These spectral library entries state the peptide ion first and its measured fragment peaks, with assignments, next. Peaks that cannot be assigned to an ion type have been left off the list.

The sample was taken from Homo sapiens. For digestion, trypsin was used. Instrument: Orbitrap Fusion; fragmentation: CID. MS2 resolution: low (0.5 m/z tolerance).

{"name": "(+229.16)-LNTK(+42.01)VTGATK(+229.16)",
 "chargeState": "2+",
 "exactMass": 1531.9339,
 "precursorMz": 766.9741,
 "msms": [[315.29, 8, "a1"], [343.23, 17, "b1"], [376.36, 32, "y1"], [457.31, 17, "b2"], [477.26, 17, "y2"], [548.37, 8, "y3"], [558.26, 19, "b3"], [605.28, 23, "y4"], [700.44, 9, "a4"], [706.57, 73, "y5"], [728.39, 54, "b4"], [758.15, 100, "precursor-H2O^2+"], [805.45, 28, "y6"], [827.51, 41, "b5"], [928.55, 14, "b6"], [975.53, 18, "y7"], [985.42, 11, "b7"], [1056.69, 15, "b8"], [1076.78, 18, "y8"], [1190.85, 33, "y9"]]}
Match probability: 0.99

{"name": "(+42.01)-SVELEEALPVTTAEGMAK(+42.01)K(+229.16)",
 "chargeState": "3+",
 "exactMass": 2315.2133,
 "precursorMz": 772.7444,
 "msms": [[358.04, 4, "b3"], [376.39, 15, "y1"], [471.24, 6, "b4"], [582.25, 3, "b5-H2O"], [702.60, 100, "y11^2+"], [711.30, 2, "b6-H2O"], [729.21, 11, "b6"], [730.18, 4, "b6 13C"], [759.08, 49, "y12^2+"], [794.71, 9, "y13^2+"], [800.39, 29, "b7"], [801.53, 6, "b7 13C"], [859.19, 20, "y14^2+"], [913.38, 21, "b8"], [914.64, 11, "y15-H2O^2+"], [923.74, 13, "y15^2+"]]}
Match probability: 0.99

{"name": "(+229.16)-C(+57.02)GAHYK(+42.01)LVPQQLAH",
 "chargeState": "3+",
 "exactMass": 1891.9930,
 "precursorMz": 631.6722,
 "msms": [[328.08, 8, "b4^2+"], [447.27, 7, "b2"], [494.81, 79, "b6^2+"], [538.31, 18, "y9^2+"], [551.37, 98, "b7^2+"], [579.31, 7, "y5-NH3"], [600.95, 100, "b8^2+"], [619.77, 32, "y10^2+"], [655.28, 19, "b4"], [675.32, 21, "y6-H2O"], [693.30, 65, "y6"], [694.48, 14, "y6 13C"], [777.51, 19, "b11^2+"], [792.33, 18, "y7"], [818.32, 7, "b5"], [833.88, 23, "b12^2+"], [869.71, 46, "b13^2+"], [905.41, 16, "y8"]]}
Match probability: 0.99

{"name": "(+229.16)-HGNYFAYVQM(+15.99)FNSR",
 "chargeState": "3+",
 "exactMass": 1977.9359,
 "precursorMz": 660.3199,
 "msms": [[351.33, 10, "b4^2+"], [376.13, 13, "y3"], [399.83, 5, "y6^2+"], [424.88, 18, "b5^2+"], [449.35, 10, "y7^2+"], [460.27, 47, "b6^2+"], [523.25, 20, "y4"], [530.88, 20, "y8^2+"], [541.84, 100, "b7^2+"], [566.49, 5, "y9^2+"], [591.51, 65, "b8^2+"], [630.88, 5, "y10-H2O^2+"], [670.35, 19, "y5"], [671.29, 3, "y5 13C"], [729.09, 36, "b10^2+"], [798.47, 62, "y6"], [802.53, 19, "b11^2+"], [848.30, 5, "b5"], [859.60, 24, "b12^2+"], [897.38, 17, "y7"], [898.47, 6, "y7 13C"], [902.92, 8, "b13^2+"], [919.44, 20, "b6"], [920.54, 4, "b6 13C"], [1060.55, 15, "y8"], [1131.64, 6, "y9"], [1181.69, 4, "b8"]]}
Match probability: 0.99

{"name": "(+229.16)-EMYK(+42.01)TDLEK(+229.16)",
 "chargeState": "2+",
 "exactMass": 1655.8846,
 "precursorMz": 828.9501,
 "msms": [[331.27, 11, "a1"], [359.15, 28, "b1"], [376.28, 36, "y1"], [377.24, 5, "y1 13C"], [490.20, 21, "b2"], [505.31, 16, "y2"], [618.40, 100, "y3"], [619.56, 5, "y3 13C"], [625.26, 10, "a3"], [653.30, 27, "b3"], [733.40, 23, "y4"], [819.93, 32, "precursor-H2O^2+"], [834.34, 8, "y5"], [924.47, 14, "b5"], [1004.60, 27, "y6"], [1039.52, 97, "b6"], [1040.66, 11, "b6 13C"], [1167.82, 25, "y7"], [1281.78, 34, "b8"]]}
Match probability: 0.99